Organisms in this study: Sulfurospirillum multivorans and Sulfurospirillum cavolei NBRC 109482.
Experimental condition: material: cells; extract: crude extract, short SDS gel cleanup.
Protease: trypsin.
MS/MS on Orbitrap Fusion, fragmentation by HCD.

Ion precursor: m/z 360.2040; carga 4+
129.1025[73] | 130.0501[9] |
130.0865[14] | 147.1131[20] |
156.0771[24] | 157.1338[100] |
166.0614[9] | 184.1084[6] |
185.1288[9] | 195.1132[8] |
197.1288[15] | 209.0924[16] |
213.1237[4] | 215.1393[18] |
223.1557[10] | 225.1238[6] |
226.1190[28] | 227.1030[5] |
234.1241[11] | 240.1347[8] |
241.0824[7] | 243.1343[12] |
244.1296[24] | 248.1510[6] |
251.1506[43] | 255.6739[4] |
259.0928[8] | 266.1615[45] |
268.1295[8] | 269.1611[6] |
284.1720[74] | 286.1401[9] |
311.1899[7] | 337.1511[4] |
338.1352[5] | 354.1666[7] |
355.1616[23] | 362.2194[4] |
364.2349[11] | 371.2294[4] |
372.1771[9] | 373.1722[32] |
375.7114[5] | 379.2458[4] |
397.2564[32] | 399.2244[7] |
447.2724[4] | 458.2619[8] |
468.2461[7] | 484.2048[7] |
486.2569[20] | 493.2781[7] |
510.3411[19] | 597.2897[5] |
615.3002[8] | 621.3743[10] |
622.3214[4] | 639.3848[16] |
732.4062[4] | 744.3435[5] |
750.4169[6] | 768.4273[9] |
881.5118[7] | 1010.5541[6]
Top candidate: AIDKELEELLHK 0.99
Formula: C64H108N16O21
Monoisotopic mass: 1436.7875 Da
Share of listed intensity explained: 61%
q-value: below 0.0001
Neutral mass: 1436.787 Da
Residues whose order the peaks leave open: A1-I2, D3-K4
Annotation:
129.1025[73] y_1-H2O | 130.0501[9] ? |
130.0865[14] y_1-NH3 | 147.1131[20] y_1 |
156.0771[24] ? | 157.1338[100] a_2 |
166.0614[9] ? | 184.1084[6] ? |
185.1288[9] b_2 | 195.1132[8] ? |
197.1288[15] ? | 209.0924[16] ? |
213.1237[4] ? | 215.1393[18] ? |
223.1557[10] ? | 225.1238[6] ? |
226.1190[28] ? | 227.1030[5] ? |
234.1241[11] ? | 240.1347[8] ? |
241.0824[7] ? | 243.1343[12] ? |
244.1296[24] ? | 248.1510[6] ? |
251.1506[43] ? | 255.6739[4] y_4²⁺ |
259.0928[8] ? | 266.1615[45] y_2-H2O |
268.1295[8] ? | 269.1611[6] ? |
284.1720[74] y_2 | 286.1401[9] ? |
311.1899[7] y_5-H2O²⁺ | 337.1511[4] ? |
338.1352[5] ? | 354.1666[7] internal ELE-H2O |
355.1616[23] internal DKE-H2O | 362.2194[4] ? |
364.2349[11] internal LLH | 371.2294[4] internal KEL |
372.1771[9] internal ELE | 373.1722[32] internal DKE |
375.7114[5] y_6-H2O²⁺ | 379.2458[4] y_3-H2O |
397.2564[32] y_3 | 399.2244[7] ? |
447.2724[4] ? | 458.2619[8] ? |
468.2461[7] ? | 484.2048[7] ? |
486.2569[20] internal IDKE | 493.2781[7] internal ELLH |
510.3411[19] y_4 | 597.2897[5] ? |
615.3002[8] ? | 621.3743[10] y_5-H2O |
622.3214[4] ? | 639.3848[16] y_5 |
732.4062[4] ? | 744.3435[5] ? |
750.4169[6] y_6-H2O | 768.4273[9] y_6 |
881.5118[7] y_7 | 1010.5541[6] y_8